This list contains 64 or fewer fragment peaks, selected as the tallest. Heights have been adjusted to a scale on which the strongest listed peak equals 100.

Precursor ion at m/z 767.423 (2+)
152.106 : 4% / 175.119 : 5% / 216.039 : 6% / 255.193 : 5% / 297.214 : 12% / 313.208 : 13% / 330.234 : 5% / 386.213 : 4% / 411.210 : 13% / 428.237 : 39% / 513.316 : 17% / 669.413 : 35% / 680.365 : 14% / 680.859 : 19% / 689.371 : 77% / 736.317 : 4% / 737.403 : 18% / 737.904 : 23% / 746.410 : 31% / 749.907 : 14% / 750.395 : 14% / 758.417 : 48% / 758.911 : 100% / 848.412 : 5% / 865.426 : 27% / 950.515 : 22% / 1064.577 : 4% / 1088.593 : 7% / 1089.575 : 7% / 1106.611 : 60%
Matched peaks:
- y1 +R, 175.119
- y5, 513.316
- y6 +R, 669.413
- y11, 1106.611
- y13++ +RD, 689.371
- b2 +RR, 313.208
- b3 +D, 428.237
- b7, 750.395
- b8 +D, 865.426
- b13++, 680.365
- y11-H2O, 1088.593
- y11-NH3, 1089.575
- y13-NH3++, 680.859
- b3-NH3, 411.210
- b8-NH3, 848.412
- precursor-H2O++, 758.417
- precursor-NH3++, 758.911
Plausible peptides:
1. RRDPGPADRPLAGR: 99%
Modifications: none | Elemental formula: C63H108N26O19 | Intensity explained: 77% | Cleavages seen: 7 of 13 | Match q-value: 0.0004 | Protein match: Ornithine carbamoyltransferase (argF, Q0RFB0) | Taxon: Frankia alni | Neutral mass: 1532.831 Da

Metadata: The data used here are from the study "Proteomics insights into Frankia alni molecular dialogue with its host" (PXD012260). Sample organism: Frankia alni ACN14a. Sample details: strain: ACN14a. Digest: trypsin. Run on Q Exactive.